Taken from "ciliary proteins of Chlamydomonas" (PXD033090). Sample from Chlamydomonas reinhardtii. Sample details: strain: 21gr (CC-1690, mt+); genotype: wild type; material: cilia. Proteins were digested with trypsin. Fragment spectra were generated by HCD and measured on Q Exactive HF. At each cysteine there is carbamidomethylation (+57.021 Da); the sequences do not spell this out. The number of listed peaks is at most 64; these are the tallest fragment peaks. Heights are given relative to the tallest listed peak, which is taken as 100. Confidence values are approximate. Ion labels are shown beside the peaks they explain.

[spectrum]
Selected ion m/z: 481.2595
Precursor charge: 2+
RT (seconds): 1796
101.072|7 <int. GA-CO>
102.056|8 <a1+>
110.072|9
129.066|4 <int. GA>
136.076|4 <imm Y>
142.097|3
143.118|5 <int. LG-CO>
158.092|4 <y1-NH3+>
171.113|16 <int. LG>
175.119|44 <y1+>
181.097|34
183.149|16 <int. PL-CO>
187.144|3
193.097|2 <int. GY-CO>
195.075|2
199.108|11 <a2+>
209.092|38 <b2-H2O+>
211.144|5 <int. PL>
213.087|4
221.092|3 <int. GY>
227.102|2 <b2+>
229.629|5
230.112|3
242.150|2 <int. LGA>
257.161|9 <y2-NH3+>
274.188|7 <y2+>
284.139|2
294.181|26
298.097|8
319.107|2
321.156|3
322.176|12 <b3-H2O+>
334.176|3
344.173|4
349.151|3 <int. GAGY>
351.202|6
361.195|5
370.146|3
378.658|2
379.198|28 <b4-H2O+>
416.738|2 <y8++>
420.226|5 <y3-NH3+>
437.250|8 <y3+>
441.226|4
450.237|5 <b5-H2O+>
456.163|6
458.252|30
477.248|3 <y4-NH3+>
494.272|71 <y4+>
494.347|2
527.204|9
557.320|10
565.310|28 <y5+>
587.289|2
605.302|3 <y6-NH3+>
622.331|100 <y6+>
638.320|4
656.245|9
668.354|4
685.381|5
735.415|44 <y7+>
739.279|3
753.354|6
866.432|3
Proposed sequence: EPLGAGYVR (secure)
PTMs: none
Molecular formula: C43H68N12O13
Calculated mass: 960.5029 Da
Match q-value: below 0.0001
Source protein: EFHB C-terminal EF-hand domain-containing protein (CHLRE_18g749947v5, A0A2K3CNK8)
Residues: 108-116
Species: Chlamydomonas reinhardtii
Order taken from the database: none
Apparently also in the isolation window: HCSAAETQVPWR, 3+, precursor 481.23. Ions: b2+ 298.097, y2+ 361.195, b4+ 456.163, y3+ 458.252, b5+ 527.204, y4+ 557.320, b6+ 656.245, y5+ 685.381